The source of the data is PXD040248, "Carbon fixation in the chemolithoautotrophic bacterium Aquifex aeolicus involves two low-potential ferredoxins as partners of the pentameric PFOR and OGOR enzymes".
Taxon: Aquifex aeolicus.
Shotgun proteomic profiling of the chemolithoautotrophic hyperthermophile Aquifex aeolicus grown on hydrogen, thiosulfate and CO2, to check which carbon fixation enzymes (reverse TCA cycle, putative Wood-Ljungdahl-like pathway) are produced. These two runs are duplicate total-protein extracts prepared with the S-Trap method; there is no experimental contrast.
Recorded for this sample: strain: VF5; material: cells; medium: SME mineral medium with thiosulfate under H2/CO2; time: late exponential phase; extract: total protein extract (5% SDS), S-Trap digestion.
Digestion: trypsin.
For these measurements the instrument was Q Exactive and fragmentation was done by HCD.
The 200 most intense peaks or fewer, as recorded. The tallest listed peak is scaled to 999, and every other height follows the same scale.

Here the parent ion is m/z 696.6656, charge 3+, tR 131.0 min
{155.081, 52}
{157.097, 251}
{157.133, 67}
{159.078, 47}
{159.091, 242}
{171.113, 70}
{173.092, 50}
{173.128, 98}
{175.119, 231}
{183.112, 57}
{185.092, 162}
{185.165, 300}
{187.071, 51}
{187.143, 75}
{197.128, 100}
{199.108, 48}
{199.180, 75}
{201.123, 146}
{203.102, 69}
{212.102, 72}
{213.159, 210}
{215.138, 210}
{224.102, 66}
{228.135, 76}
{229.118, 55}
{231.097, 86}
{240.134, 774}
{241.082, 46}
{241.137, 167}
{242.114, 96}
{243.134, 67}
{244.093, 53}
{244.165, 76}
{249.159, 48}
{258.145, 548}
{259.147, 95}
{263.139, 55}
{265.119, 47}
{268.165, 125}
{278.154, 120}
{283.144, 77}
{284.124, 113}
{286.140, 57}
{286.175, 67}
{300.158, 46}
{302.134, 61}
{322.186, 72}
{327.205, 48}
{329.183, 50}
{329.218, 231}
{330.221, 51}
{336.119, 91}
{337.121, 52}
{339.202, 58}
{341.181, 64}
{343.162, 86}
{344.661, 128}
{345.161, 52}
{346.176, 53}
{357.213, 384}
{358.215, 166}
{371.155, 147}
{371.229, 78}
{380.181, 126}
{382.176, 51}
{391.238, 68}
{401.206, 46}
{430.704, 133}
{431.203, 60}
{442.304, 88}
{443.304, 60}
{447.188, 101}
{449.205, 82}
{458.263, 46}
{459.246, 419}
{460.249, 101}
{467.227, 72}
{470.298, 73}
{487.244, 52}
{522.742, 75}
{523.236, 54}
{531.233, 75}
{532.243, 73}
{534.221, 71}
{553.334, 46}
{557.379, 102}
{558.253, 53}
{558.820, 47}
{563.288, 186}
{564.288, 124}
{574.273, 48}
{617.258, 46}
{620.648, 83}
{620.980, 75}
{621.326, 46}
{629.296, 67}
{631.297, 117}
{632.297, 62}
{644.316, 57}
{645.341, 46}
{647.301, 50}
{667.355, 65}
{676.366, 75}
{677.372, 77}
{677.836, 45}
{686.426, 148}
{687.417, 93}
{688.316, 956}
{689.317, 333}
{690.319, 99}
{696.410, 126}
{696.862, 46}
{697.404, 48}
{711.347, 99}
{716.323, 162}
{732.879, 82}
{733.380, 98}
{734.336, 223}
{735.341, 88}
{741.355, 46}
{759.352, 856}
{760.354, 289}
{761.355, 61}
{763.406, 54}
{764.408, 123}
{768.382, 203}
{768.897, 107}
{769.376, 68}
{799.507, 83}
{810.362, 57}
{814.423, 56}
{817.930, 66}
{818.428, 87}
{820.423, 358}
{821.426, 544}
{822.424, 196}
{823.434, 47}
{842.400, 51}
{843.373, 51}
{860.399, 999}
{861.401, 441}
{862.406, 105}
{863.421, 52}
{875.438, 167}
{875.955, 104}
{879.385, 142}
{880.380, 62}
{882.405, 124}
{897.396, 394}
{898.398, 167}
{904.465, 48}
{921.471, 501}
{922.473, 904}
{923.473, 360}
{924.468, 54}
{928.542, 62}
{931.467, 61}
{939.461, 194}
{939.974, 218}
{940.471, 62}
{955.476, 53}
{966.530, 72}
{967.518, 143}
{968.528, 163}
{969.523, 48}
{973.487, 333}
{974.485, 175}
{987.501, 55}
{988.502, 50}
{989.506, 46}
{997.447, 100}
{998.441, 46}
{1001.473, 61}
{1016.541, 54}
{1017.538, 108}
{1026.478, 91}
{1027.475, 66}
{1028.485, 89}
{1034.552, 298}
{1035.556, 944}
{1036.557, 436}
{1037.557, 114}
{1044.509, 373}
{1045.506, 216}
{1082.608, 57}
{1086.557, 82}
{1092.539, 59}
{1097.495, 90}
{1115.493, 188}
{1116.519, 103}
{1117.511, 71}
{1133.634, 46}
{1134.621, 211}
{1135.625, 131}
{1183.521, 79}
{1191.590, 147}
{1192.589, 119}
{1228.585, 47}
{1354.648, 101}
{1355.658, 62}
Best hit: SPGEYTVYFALTAGGDHFR (prob. 99%)
Modifications: none
Chemical formula: C96H134N24O29
Mass error: +0.1 ppm
Intensity explained: 39%
Protein match: Uncharacterized lipoprotein aq_1262 (aq_1262, O67301)
Taxon: Aquifex aeolicus
Peptide ends: one end was not made by the enzyme
Fragment matches: 157.097 -> a2, 175.119 -> y1, 185.092 -> b2, 224.102 -> b3-18, 242.114 -> b3, 268.165 -> ALT-18 internal, 284.124 -> PGE internal, 286.175 -> ALT internal, 322.186 -> y2, 343.162 -> a4, 344.661 -> y6^2+, 345.161 -> y6^2+ isotope, 357.213 -> ALTA internal, 358.215 -> ALTA internal isotope, 371.155 -> b4, 380.181 -> y7^2+, 382.176 -> YFA internal, 430.704 -> y8^2+, 431.203 -> y8^2+ isotope, 447.188 -> PGEY internal, 459.246 -> y3, 460.249 -> y3 isotope, 487.244 -> y9^2+, 534.221 -> b5, 574.273 -> y4, 617.258 -> b6-18, 631.297 -> y5, 632.297 -> y5 isotope, 647.301 -> PGEYTV internal, 677.836 -> y12^2+, 688.316 -> y6, 689.317 -> y6 isotope, 690.319 -> y6 2nd isotope, 716.323 -> b7-18, 734.336 -> b7, 735.341 -> b7 isotope, 759.352 -> y7, 760.354 -> y7 isotope, 761.355 -> y7 2nd isotope, 842.400 -> y8-18, 843.373 -> y8-17, 860.399 -> y8, 861.401 -> y8 isotope, 862.406 -> y8 2nd isotope, 879.385 -> b8-18, 897.396 -> b8, 898.398 -> b8 isotope, 955.476 -> y9-18, 973.487 -> y9, 974.485 -> y9 isotope, 1044.509 -> y10, 1045.506 -> y10 isotope, 1097.495 -> b10-18, 1115.493 -> b10, 1191.590 -> y11, 1192.589 -> y11 isotope, 1228.585 -> b11, 1354.648 -> y12, 1355.658 -> y12 isotope